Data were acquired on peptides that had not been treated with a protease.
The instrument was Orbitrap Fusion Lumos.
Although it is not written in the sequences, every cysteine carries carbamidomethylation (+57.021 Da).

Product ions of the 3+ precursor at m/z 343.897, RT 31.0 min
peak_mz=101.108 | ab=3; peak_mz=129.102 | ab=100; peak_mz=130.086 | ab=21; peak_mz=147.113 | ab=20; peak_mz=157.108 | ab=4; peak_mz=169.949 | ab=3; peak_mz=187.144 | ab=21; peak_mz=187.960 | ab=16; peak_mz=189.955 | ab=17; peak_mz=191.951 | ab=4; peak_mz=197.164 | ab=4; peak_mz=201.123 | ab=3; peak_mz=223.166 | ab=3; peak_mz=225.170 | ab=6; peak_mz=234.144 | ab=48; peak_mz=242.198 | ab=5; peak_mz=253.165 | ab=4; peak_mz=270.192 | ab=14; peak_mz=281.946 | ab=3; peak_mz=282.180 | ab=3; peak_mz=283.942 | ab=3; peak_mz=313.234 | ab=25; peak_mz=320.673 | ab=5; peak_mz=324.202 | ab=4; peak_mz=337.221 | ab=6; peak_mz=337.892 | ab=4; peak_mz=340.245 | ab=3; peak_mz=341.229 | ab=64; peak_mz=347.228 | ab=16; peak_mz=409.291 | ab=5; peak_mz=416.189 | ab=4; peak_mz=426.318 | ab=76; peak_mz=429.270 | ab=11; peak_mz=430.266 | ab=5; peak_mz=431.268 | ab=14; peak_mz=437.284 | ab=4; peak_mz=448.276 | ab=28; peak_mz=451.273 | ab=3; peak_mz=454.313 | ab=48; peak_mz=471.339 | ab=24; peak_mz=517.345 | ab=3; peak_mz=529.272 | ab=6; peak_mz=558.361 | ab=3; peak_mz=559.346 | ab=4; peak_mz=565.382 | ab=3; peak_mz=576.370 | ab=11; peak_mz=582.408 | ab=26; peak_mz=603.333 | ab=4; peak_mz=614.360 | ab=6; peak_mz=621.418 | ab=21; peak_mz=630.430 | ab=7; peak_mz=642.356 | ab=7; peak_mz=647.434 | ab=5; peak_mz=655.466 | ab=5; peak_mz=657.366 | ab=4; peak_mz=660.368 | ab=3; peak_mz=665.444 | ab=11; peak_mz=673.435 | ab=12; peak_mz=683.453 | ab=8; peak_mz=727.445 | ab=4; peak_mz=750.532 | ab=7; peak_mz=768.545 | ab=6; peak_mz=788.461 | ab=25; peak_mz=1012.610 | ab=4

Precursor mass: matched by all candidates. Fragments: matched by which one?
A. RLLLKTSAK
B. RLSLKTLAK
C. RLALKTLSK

C: RLALKTLSK.

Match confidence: 0.99
What each peak is:
- y1, 147.113
- y2, 234.144
- y3, 347.228
- y4, 448.276
- y5, 576.370
- b2, 270.192
- b3, 341.229
- b4, 454.313
- b5, 582.408
- b6, 683.453
- y1-H2O, 129.102
- y1-NH3, 130.086
- y4-H2O, 430.266
- y5-H2O, 558.361
- y5-NH3, 559.346
- b2-NH3, 253.165
- b3-NH3, 324.202
- b5-NH3, 565.382
- b6-H2O, 665.444
- a2, 242.198
- a3, 313.234
- a4, 426.318
- p-H2O 3+, 337.892
- int LS, 201.123
- imm. K, 101.108